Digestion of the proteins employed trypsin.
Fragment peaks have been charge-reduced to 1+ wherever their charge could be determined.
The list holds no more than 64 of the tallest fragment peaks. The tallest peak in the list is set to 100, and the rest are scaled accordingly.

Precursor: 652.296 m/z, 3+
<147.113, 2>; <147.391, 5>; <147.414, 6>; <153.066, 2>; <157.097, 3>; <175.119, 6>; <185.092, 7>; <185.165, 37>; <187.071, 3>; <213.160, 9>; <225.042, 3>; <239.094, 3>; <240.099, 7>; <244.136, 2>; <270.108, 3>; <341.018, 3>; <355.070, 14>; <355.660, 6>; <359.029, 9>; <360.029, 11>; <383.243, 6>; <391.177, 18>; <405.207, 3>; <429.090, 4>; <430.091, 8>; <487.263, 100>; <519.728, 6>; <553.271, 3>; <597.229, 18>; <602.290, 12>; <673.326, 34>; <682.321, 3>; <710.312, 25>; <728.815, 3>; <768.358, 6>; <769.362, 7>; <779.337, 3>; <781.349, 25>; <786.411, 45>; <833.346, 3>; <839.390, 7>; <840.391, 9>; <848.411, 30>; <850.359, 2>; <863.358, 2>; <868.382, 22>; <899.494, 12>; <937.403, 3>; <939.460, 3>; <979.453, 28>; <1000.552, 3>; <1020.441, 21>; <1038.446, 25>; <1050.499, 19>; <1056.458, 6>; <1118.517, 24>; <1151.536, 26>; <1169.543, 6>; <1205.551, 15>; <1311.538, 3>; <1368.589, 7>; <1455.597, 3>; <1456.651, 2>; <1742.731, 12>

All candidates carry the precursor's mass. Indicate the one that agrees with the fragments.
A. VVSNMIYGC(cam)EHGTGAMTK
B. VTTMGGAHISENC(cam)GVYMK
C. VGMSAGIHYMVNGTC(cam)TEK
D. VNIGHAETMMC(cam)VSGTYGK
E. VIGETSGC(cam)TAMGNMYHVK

E, namely VIGETSGC(cam)TAMGNMYHVK. How many b and y ions match? 2 for A, 1 for B, 2 for C, 1 for D and 9 for E.

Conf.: 0.99
Matched peaks:
- y1, 147.113
- y3, 383.243
- y7, 848.411
- y8, 979.453
- y9, 1050.499
- y10, 1151.536
- y12, 1368.589
- y16, 1742.731
- b2, 213.160
- y16-NH3++, 863.358
- a2, 185.165